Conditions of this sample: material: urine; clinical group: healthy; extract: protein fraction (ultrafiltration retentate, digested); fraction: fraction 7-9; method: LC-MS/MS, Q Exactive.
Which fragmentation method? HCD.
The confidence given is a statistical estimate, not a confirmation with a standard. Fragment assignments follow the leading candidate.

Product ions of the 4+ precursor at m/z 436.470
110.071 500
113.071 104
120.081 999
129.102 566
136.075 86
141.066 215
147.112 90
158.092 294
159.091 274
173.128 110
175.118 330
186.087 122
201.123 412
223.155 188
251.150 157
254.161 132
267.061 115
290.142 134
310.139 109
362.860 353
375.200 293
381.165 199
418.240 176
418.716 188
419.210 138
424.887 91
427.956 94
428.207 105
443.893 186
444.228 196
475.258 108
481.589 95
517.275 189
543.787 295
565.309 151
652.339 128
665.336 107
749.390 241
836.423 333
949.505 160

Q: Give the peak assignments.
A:
110.071 immonium H
120.081 immonium F
158.092 a2
159.091 immonium W
173.128 internal-IS-CO
175.118 y1
186.087 b2
201.123 internal-IS
223.155 internal-HI-CO
251.150 internal-HI
290.142 y2
362.860 y9^3+
375.200 y6^2+
381.165 internal-GWH
418.240 y3
418.716 y7^2+
424.887 y10^3+
443.893 y11^3+
444.228 y11^3+ M+1
475.258 y8^2+
481.589 y12^3+
543.787 y9^2+
565.309 y4
652.339 y5
665.336 y11^2+
749.390 y6
836.423 y7
949.505 y8

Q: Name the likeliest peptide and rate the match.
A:
1. NADLGWHISPSFKDR (confident)

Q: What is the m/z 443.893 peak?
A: For m/z 443.893, the assignment is y11^3+: the last 11 residues (GWHISPSFKDR), charge 3+.

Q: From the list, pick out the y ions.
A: y1, y2, y3, y4, y5, y6, y7, y8, y9, y10, y11 and y12.